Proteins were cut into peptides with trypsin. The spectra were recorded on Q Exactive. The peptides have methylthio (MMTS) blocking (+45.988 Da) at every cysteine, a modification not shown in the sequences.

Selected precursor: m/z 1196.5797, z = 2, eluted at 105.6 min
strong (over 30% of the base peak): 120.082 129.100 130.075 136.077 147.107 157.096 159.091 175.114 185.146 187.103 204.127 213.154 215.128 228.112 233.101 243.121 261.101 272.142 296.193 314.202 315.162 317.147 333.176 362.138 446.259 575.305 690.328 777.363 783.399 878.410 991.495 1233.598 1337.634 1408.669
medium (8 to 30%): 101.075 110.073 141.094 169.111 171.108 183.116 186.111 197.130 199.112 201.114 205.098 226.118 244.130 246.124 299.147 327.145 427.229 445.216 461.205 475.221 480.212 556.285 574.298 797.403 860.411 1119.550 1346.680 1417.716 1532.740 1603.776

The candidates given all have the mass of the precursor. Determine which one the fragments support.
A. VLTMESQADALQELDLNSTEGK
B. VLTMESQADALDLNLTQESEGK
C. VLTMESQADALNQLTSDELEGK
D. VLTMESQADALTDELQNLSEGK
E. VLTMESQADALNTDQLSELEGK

C.

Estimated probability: 99%
Peak assignments: b3-H2O at 296.193, b3 at 314.202, y3-H2O at 315.162, y3 at 333.176, int TME at 362.138, int ALNQ at 427.229, y4 at 446.259, int LTME at 475.221, b5-H2O at 556.285, y5 at 575.305, y6 at 690.328, y7 at 777.363, b8 at 860.411, y8 at 878.410, y9 at 991.495, y10 at 1119.550, y11 at 1233.598, y12 at 1346.680, y13 at 1417.716, y14 at 1532.740, y15 at 1603.776